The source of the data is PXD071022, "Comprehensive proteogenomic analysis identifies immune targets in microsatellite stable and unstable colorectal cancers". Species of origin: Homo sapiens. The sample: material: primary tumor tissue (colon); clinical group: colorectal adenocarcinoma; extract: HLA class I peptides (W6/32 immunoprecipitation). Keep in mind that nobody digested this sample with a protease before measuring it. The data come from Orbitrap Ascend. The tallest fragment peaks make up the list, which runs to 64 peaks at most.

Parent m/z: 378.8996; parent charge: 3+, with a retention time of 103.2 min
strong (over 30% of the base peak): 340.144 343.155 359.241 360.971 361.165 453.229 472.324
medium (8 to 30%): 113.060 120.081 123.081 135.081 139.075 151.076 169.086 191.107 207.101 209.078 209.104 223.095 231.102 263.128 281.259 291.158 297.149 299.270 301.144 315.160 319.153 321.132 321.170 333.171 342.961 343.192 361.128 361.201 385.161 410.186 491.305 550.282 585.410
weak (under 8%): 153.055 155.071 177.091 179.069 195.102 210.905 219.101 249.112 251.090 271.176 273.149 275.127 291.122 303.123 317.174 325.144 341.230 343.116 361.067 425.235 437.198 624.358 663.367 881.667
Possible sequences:
* AHMLPLLARL, 0.99
Mods: none | Formula: C52H91N15O11S | Monoisotopic mass: 1133.6743 Da | Error: +2.3 ppm | Share of listed intensity explained: 34% | Bond coverage: 6 of 9 | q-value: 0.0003 | Protein: RING finger protein 145 (RNF145, Q96MT1) | Residues: 151-160 | Protein's organism: Homo sapiens
Fragment annotation: {"359.241": "y3", "472.324": "y4", "585.410": "y5", "209.104": "b2", "340.144": "b3", "453.229": "b4", "550.282": "b5", "663.367": "b6", "271.176": "y2-NH3", "341.230": "y3-H2O", "425.235": "a4"}